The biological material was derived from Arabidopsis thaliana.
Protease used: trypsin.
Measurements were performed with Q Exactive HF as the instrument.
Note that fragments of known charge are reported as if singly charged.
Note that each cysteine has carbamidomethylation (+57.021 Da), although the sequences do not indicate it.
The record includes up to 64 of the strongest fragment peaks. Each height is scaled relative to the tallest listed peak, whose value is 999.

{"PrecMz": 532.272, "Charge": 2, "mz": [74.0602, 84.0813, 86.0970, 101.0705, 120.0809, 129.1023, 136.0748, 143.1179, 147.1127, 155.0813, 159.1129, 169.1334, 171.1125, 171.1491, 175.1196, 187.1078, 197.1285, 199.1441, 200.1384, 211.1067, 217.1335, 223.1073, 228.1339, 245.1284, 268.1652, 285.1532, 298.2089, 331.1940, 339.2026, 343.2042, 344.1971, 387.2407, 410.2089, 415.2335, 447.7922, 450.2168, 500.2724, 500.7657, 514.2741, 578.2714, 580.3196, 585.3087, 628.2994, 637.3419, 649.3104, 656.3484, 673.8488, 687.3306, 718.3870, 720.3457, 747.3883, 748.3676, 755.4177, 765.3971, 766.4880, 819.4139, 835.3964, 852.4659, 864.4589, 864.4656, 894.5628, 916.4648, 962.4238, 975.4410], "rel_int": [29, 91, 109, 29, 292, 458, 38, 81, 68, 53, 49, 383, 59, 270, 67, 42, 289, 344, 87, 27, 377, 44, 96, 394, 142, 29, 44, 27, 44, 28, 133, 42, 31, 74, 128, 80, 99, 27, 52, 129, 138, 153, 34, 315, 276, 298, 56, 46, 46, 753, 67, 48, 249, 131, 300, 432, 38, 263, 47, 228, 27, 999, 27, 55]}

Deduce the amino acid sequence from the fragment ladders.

In neutral form, the 2+ precursor at m/z 532.272 has a mass of 1062.529 Da.

The y ions, taken from the C-terminus, build up from water plus a proton (19.018):
y1 175.1196: +156.1018 = R
y3 450.2168: +275.0972 = possibly M(+15.99) + Q (order not shown)
y4 578.2714: +128.0546 = Q
y5 649.3104: +71.0390 = A
y6 720.3457: +71.0353 = A
y7 819.4139: +99.0682 = V
y8 916.4648: +97.0509 = P
From the final y ion to the whole peptide (MH+): 147.07 = F

Stepping through the b ions from the N-terminus, beginning from a proton (1.007):
b2 245.1284: +244.1211 = possibly F + P, or L/I + M (order not shown)
b3 344.1971: +99.0687 = V
b4 415.2335: +71.0364 = A

Putting the steps together: FPVAAQ<gap 275.0972>R. This is not a full sequence.

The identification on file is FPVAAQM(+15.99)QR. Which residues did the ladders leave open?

275.0972 = M(+15.99)Q (calculated 275.094)
The peptide's calculated mass is 1062.528 Da.

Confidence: 99%
Assignments: 916.4648 is y8, 720.3457 is y6, 819.4139 is y7, 245.1284 is b2, 169.1334 is int PV-CO, 217.1335 is a2, 656.3484 is y6-CH4SO, 120.0809 is imm. F, 197.1285 is int PV, 649.3104 is y5, 852.4659 is y8-CH4SO, 755.4177 is y7-CH4SO, 585.3087 is y5-CH4SO, 268.1652 is int PVA, 344.1971 is b3, 578.2714 is y4, 500.2724 is prec-CH4SO 2+, 143.1179 is int VA-CO, 450.2168 is y3, 415.2335 is b4, 175.1196 is y1, 171.1125 is int VA, 514.2741 is y4-CH4SO, 339.2026 is int PVAA, 387.2407 is a4, 410.2089 is y7 2+, 101.0705 is imm. Q